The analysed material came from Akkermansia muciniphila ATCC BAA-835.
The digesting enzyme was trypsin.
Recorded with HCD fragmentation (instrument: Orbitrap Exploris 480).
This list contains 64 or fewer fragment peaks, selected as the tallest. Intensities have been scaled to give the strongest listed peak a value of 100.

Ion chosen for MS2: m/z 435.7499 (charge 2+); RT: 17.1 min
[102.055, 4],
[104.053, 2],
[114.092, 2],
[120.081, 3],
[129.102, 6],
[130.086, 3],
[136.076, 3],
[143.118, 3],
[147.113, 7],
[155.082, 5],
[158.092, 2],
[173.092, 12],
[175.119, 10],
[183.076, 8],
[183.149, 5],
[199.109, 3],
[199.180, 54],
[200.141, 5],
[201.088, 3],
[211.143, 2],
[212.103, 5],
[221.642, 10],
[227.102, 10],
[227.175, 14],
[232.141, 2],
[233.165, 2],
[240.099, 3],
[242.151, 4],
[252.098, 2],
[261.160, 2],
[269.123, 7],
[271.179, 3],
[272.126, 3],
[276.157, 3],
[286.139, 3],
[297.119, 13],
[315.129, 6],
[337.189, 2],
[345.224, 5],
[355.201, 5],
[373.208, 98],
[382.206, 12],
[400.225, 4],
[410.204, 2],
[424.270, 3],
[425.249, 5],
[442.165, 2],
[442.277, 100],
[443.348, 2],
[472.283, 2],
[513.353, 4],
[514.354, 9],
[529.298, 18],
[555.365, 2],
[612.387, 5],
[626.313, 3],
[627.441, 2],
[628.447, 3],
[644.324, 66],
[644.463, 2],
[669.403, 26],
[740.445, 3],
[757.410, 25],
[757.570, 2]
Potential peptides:
#1 LLDGVPEK, 99%
Monoisotopic mass: 869.4858 Da
Precursor mass error: -0.7 ppm
Share of listed intensity explained: 50%
Bonds covered: 6 of 7
Protein: Hyalurononglucosaminidase (Amuc_0052, B2ULA9)
Residues: 62-69
Stretches of unproven order: G4-V5
Fragment assignments:
373.208 y3
644.324 y6
199.180 a2
757.410 y7
529.298 y5
227.175 b2
227.102 PE internal
147.113 y1
129.102 y1-18
355.201 y3-18
102.055 imm(E)
272.126 DGV internal
199.109 PE-28 internal
286.139 LDG internal
130.086 y1-17
626.313 y6-18
276.157 y2